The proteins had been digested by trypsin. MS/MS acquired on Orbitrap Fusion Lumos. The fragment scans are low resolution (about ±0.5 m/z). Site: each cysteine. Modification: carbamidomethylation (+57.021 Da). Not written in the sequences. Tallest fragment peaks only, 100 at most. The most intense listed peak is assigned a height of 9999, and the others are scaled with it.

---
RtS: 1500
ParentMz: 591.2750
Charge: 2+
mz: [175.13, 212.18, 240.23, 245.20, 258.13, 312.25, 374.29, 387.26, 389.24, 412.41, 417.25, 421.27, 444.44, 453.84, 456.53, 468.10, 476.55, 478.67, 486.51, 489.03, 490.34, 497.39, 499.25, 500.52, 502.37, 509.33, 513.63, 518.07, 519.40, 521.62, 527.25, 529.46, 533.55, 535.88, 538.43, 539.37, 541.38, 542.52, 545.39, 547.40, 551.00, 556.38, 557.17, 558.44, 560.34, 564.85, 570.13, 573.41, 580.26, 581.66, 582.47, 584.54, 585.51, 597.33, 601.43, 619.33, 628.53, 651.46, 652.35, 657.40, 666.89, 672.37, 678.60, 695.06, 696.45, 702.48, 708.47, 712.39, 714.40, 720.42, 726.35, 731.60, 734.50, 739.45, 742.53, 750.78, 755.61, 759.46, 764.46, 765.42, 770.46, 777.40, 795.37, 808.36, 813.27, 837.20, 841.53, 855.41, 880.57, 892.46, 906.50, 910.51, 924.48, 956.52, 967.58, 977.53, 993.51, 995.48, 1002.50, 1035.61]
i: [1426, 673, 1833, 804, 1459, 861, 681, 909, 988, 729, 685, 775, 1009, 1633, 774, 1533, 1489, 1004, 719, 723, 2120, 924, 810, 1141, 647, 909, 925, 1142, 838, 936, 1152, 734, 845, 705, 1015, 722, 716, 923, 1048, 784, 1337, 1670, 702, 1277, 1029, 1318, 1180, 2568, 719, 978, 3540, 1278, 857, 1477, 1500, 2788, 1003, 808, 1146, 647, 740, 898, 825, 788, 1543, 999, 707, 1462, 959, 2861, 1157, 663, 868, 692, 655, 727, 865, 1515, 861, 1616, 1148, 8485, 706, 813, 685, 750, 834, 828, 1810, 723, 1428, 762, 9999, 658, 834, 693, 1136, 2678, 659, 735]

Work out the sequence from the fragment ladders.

The precursor is at m/z 591.2750, its charge is 2+, and its neutral mass is 1180.535 Da.

y ions, from the C-terminus, starting at water plus a proton (19.018):
y1 175.13: +156.11 = R
y3 389.24: +214.11 = tentatively D + V, or L/I + T, order unknown
y4 490.34: +101.10 = T
y5 619.33: +128.99 = E
y6 720.42: +101.09 = T
y7 777.40: +56.98 = G
y8 924.48: +147.08 = F
Whole peptide (MH+) minus the last y ion: 257.06 = tentatively A + W, or C(+57.02) + P, or E + K/Q, or R + T, order unknown

b ladder, read from the N-terminal end, beginning with a proton (1.007):
b2 258.13: +257.12 = tentatively A + W, or C(+57.02) + P, or E + K/Q, or R + T, order unknown
b? 892.46: +634.33 = a stretch of undetermined residues
Delta mass, final b ion to full peptide (MH+ minus water): 271.07 = tentatively D + R, order unknown

Given the precursor mass, the b ion at 892.46 and the y ion at 389.24 break bonds that are 99.15 apart: V
Given the precursor mass, the b ion at 892.46 and the y ion at 175.13 break bonds that are 114.96 apart: D

Together the steps give [gap 257.12]FGTETVDR, with each open stretch written as its mass.

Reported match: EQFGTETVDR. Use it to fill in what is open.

257.12 = EQ (calculated 257.101)
Peptide mass: 1180.536 Da (calculated).

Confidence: very high
Peak labels: y_8 (924.48), y_7 (777.40), prec-18^2 (582.47), y_6 (720.42), y_5 (619.33), y_4 (490.34), b_2 (258.13), y_8-18 (906.50), y_1 (175.13), y_3 (389.24), b_3-18 (387.26), b_8 (892.46)